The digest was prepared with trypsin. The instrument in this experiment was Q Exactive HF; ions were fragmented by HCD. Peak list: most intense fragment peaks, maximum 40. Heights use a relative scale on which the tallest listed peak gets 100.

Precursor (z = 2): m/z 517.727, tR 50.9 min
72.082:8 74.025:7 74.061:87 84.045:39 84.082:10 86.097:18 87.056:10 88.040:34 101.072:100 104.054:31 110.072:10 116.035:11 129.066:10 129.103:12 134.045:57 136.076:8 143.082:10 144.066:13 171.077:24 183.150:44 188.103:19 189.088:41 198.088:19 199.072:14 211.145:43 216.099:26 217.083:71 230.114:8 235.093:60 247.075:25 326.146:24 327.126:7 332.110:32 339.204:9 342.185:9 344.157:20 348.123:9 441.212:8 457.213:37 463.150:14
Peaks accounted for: 134.045 = y1; 235.093 = y2; 216.099 = b2; 344.157 = b3; 441.212 = b4; 116.035 = y1-H2O; 217.083 = y2-H2O; 332.110 = y3-H2O; 463.150 = y4-H2O; 198.088 = b2-H2O; 199.072 = b2-NH3; 326.146 = b3-H2O; 87.056 = a1; 188.103 = a2; 183.150 = int PI-CO; 211.145 = int PI; 230.114 = int TQ; 247.075 = int MD; 339.204 = int QPI; 342.185 = int PIM; 348.123 = int MDT; 457.213 = int PIMD; 74.061 = Imm-T; 84.045 = Imm-Q-NH3; 86.097 = Imm-L/I; 88.040 = Imm-D; 101.072 = Imm-Q; 104.054 = Imm-M
Potential peptides:
1. NTQPIMDTD (prob. 99%)
Mods: none; Explained intensity: 85%; Bond coverage: 5 of 8; Termini: one end was not made by the enzyme